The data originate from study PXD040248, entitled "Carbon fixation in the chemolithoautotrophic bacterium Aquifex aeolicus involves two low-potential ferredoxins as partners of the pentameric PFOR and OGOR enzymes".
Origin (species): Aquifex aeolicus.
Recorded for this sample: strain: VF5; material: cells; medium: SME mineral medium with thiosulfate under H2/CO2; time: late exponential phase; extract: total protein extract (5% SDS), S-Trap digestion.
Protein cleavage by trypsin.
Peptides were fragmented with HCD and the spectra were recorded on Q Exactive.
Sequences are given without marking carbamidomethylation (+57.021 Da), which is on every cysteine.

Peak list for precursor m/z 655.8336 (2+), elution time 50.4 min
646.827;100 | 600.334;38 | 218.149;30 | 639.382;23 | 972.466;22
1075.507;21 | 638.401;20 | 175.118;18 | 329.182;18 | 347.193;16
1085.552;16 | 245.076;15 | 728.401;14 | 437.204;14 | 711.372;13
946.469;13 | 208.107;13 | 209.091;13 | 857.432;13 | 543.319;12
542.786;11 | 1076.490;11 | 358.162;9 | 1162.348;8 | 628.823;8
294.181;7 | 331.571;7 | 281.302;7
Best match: QPIDEQGPVEAK
Estimated probability: 99%
Competing matches: none
Mods: none
Molecular formula: C56H91N15O21
Mass error: +1.0 ppm
Explained intensity: 79%
Cleavages seen: 8 of 11
Source protein: ATP synthase subunit beta (atpD, O67828)
Protein positions: 107-118
Taxon: Aquifex aeolicus
Termini: one end was not made by the enzyme
Peak identities: 208.107 = b2-H2O, 209.091 = b2-NH3, 218.149 = y2, 245.076 = internal DE, 329.182 = y3-H2O, 347.193 = y3, 358.162 = internal IDE, 437.204 = b4-NH3, 543.319 = y5, 600.334 = y6, 646.827 = prec-H2O²⁺, 711.372 = y7-NH3, 728.401 = y7, 857.432 = y8, 946.469 = b9-H2O, 972.466 = y9, 1075.507 = b10-H2O, 1076.490 = b10-NH3, 1085.552 = y10